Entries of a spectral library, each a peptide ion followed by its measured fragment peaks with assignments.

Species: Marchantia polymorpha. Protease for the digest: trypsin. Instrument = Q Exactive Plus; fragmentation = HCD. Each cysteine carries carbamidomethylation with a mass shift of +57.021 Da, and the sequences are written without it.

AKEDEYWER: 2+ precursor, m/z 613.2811
101.108|4 <immonium K>
102.055|5 <immonium E>
110.071|52
120.081|3
128.071|3
129.102|100
130.086|13
131.094|7
136.075|14 <immonium Y>
138.066|3
147.112|21
152.070|4
155.117|3
157.097|4
173.092|4
175.119|11 <y1>
185.092|5
186.123|5
200.139|15 <b2>
204.134|4
221.103|3
239.114|14
244.165|3
249.098|9
267.108|30
286.139|4
287.135|4 <y2-NH3>
291.164|7
306.119|3
308.160|4
310.175|3
329.182|7 <b3>
368.156|5
439.193|5
444.208|3 <b4>
447.257|4
466.237|4
490.239|4 <y3>
494.233|8
525.238|3
536.209|3
553.235|18
562.282|5
569.245|5 <y8-NH3²⁺>
574.281|3
577.758|13 <y8²⁺>
583.278|7
590.284|3
596.283|3
604.287|3
638.324|10
653.305|7 <y4>
666.319|9
672.340|4
781.346|14
798.373|3
864.377|5
882.398|6
897.370|15 <y6>
925.453|4
962.435|3
1008.402|5 <y7-H2O>
1017.452|5
1026.416|41 <y7>
Confidence in the match: 0.90

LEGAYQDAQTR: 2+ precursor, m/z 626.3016
101.071|8 <immonium Q>
102.055|8 <immonium E>
103.863|5
112.163|6
128.738|5
129.102|13
131.234|6
136.075|37 <immonium Y>
139.762|4
175.118|20 <y1>
178.052|5
180.801|4
197.128|9
215.138|64 <a2>
243.134|48 <b2>
258.108|8 <int. EGA>
276.167|8 <y2>
285.156|6
288.206|6
292.127|11 <int. YQ>
300.155|36 <b3>
317.362|5
343.197|11 <a4>
351.204|7
371.191|11 <b4>
375.163|6
380.135|5
404.221|9 <y3>
432.700|5 <y7-NH3²⁺>
441.206|8 <y7²⁺>
475.261|34 <y4>
574.745|6
590.287|41 <y5>
617.296|6 <precursor-H2O²⁺>
617.783|7 <precursor-NH3²⁺>
701.316|10 <y6-NH3>
718.348|45 <y6>
881.410|61 <y7>
952.439|10 <y8>
1009.467|100 <y9>
1138.507|11 <y10>
1208.346|5
Confidence in the match: 0.99